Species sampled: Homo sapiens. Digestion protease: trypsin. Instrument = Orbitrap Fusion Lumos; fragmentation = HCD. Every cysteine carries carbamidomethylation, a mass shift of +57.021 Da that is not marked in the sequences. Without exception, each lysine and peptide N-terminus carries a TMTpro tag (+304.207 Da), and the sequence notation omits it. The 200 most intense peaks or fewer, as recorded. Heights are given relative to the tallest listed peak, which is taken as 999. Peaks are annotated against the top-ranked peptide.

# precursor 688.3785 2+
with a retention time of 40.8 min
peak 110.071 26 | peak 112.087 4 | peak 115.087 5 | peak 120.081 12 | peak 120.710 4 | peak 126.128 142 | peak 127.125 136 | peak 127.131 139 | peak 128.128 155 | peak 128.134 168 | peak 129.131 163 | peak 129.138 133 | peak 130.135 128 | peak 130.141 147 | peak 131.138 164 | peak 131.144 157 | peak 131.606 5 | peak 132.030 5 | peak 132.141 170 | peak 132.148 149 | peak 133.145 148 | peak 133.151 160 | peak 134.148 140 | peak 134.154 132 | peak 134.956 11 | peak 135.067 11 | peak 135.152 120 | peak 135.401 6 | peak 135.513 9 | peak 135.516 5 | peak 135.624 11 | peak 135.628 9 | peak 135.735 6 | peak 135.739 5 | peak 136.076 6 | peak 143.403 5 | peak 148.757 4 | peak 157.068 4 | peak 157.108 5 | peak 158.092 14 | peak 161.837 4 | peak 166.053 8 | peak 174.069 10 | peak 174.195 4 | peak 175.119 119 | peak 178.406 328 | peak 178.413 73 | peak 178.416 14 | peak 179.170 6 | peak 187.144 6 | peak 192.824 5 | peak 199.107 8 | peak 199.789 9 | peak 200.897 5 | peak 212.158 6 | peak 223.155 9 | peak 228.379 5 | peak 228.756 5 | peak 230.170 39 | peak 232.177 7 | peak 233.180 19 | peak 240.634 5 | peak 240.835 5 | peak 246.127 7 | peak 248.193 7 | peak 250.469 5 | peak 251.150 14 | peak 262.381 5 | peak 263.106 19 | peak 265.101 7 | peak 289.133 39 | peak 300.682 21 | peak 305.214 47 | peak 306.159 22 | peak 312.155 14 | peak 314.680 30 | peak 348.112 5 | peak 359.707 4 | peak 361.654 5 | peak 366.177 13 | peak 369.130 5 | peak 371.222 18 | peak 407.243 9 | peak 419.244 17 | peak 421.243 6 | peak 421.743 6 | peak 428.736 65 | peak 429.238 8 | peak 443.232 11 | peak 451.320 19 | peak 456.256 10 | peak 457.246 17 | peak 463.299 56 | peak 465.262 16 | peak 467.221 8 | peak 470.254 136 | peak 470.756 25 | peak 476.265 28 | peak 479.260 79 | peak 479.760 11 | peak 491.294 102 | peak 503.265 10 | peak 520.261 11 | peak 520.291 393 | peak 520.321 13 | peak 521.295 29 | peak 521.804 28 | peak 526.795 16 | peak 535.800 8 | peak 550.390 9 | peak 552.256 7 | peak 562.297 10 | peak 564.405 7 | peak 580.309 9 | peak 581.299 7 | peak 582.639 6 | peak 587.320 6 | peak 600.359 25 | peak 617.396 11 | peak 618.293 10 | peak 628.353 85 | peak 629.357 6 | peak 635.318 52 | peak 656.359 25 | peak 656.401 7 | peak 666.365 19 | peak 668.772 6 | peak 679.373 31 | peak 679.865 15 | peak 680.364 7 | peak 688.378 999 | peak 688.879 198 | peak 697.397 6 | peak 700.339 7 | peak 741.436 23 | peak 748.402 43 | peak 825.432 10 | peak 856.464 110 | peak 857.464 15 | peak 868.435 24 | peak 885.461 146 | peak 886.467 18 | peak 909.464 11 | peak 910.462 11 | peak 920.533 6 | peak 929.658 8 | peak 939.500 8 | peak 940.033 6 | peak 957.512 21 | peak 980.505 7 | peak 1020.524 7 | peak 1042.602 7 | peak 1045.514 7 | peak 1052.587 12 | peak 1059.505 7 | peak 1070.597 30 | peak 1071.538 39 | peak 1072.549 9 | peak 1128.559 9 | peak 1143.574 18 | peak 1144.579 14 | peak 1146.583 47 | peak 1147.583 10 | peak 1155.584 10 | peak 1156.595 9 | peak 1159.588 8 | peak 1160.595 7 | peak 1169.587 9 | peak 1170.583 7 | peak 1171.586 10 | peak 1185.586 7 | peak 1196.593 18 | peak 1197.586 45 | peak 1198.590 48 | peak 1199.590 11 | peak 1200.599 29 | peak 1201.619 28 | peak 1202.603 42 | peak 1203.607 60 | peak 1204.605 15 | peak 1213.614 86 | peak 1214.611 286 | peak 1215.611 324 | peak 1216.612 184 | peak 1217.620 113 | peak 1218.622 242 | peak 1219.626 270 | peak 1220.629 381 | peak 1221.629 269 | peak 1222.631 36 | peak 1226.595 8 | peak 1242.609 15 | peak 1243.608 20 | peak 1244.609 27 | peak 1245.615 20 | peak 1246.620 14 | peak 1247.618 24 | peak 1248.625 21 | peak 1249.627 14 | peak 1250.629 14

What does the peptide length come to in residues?
Residues: 8.

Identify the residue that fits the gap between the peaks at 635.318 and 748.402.
Observed 113.084, residue mass 113.084, matched to leucine or isoleucine (L/I).

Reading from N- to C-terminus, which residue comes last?
Arginine (R)

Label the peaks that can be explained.
parent 2+ = 688.378; y4 = 520.291; parent 2+ isotope = 688.879; reporter = 132.141; reporter = 128.134; reporter = 131.138; reporter = 129.131; reporter = 133.151; reporter = 131.144; reporter = 128.128; reporter = 132.148; reporter = 133.145; reporter = 130.141; y7 = 885.461; reporter = 126.128; reporter = 134.148; reporter = 127.131; b5-H2O 2+ = 470.254; reporter = 127.125; reporter = 129.138; reporter = 134.154; reporter = 130.135; reporter = 135.152; y1 = 175.119; b4 = 856.464; b1 = 491.294; b2 = 628.353; b5 2+ = 479.260; b4 2+ = 428.736; a1 = 463.299; y5 = 635.318; cleaved tag = 305.214; y6 = 748.402; y2-NH3 = 289.133; parent-H2O 2+ = 679.373; b6 = 1070.597; y4 isotope = 521.295; immonium H = 110.071; a2 = 600.359; b5-H2O 2+ isotope = 470.756; y7-NH3 = 868.435; b3 = 741.436; y2 = 306.159; b5 = 957.512; y7 isotope = 886.467; y3 = 419.244; b6-H2O 2+ = 526.795; b4 isotope = 857.464; parent-NH3 2+ = 679.865; y1-NH3 = 158.092; int HID = 366.177; b6-H2O = 1052.587; y7 2+ = 443.232; b5 2+ isotope = 479.760; y5-NH3 = 618.293; y4-NH3 = 503.265; b5-H2O = 939.500; b4 2+ isotope = 429.238; int HIDT = 467.221; b6 2+ = 535.800; a6 = 1042.602; parent-NH3 2+ isotope = 680.364; b2 isotope = 629.357; y1-H2O = 157.108; immonium R-NH3 = 112.087

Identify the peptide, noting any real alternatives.
WHIDTIMR (99%)

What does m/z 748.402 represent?
The ion y6 accounts for m/z 748.402: the last 6 residues (IDTIMR), charge 1+.

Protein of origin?
AP-1 complex subunit gamma-1 (AP1G1, O43747), residues 417 to 424.